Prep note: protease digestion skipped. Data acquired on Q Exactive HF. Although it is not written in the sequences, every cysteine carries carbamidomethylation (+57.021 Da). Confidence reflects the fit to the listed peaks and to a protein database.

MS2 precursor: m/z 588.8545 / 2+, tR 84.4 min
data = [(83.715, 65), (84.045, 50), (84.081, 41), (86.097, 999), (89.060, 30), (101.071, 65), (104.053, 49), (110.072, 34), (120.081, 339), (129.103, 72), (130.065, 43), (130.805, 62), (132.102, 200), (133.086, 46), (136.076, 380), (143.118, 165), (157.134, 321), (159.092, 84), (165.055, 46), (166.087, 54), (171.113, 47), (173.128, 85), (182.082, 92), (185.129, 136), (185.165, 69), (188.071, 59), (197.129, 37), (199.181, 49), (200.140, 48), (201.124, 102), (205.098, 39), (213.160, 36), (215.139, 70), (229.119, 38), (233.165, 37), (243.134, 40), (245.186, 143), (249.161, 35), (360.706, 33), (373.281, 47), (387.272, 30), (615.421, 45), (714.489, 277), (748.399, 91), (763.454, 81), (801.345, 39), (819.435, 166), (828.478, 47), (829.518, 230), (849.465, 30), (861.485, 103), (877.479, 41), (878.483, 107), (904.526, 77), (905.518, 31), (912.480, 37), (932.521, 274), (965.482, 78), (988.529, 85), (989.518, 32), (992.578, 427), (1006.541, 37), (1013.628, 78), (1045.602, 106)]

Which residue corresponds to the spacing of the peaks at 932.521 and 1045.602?
The interval measures 113.081 and matches leucine or isoleucine (L/I), residue mass 113.084.

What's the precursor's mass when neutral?
Neutral mass = 2 × (m/z − 1.00728) = 1175.694 Da.

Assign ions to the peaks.
132.102 = y1, 245.186 = y2, 615.421 = y5, 714.489 = y6, 829.518 = y7, 992.578 = y8, 185.129 = b2, 819.435 = b7, 932.521 = b8, 1045.602 = b9, 157.134 = a2, 904.526 = a8, 197.129 = internal TI-H2O, 215.139 = internal TI, 86.097 = imm(L/I), 136.076 = imm(Y)

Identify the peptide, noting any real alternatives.
ALYDVRTILL [0.99]

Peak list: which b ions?
b2, b7, b8 and b9.

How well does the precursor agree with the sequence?
Computed m/z 588.8530, giving +2.6 ppm error.

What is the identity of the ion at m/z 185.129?
Peak m/z 185.129 -> b2: the first 2 residues (AL), charge 1+.